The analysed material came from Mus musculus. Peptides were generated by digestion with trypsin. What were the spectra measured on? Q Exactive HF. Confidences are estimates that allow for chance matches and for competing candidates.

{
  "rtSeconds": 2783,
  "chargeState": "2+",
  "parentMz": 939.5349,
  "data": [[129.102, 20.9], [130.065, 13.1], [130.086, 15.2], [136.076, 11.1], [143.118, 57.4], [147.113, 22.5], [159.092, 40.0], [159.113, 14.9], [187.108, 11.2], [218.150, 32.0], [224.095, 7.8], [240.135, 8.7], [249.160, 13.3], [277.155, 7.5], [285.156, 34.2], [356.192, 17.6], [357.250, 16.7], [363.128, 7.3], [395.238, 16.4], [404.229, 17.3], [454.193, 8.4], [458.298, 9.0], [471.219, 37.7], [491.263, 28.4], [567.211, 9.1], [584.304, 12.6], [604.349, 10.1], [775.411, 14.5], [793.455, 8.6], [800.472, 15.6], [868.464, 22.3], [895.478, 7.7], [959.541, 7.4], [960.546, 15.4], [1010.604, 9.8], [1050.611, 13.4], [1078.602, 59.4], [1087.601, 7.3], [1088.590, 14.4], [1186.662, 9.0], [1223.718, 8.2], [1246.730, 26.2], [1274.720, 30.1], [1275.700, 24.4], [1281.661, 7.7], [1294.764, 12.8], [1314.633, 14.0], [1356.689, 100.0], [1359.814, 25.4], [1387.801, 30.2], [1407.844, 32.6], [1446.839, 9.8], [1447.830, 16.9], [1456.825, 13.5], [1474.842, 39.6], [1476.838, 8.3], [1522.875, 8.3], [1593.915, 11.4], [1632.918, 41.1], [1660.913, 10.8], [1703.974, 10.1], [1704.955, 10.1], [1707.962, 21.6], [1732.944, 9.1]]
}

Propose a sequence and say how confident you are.
(+57.02)-INADIAGRPLPVISWAK
Reliability: 0.90

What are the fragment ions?
147.113	y1
218.150	y2
404.229	y3
491.263	y4
604.349	y5
800.472	y7
1010.604	y9
1223.718	y11
1294.764	y12
1407.844	y13
1522.875	y14
1593.915	y15
1707.962	y16
285.156	b2
356.192	b3
471.219	b4
584.304	b5
868.464	b8
1078.602	b10
1274.720	b12
1387.801	b13
1474.842	b14
1660.913	b15
129.102	y1-H2O
130.086	y1-NH3
454.193	b4-NH3
1456.825	b14-H2O
143.118	a1
1050.611	a10
1246.730	a12
1359.814	a13
1446.839	a14
1632.918	a15
159.092	immonium W
1447.830	a14 M+1

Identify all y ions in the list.
y1, y2, y3, y4, y5, y7, y9, y11, y12, y13, y14, y15 and y16.

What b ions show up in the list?
b2, b3, b4, b5, b8, b10, b12, b13, b14 and b15.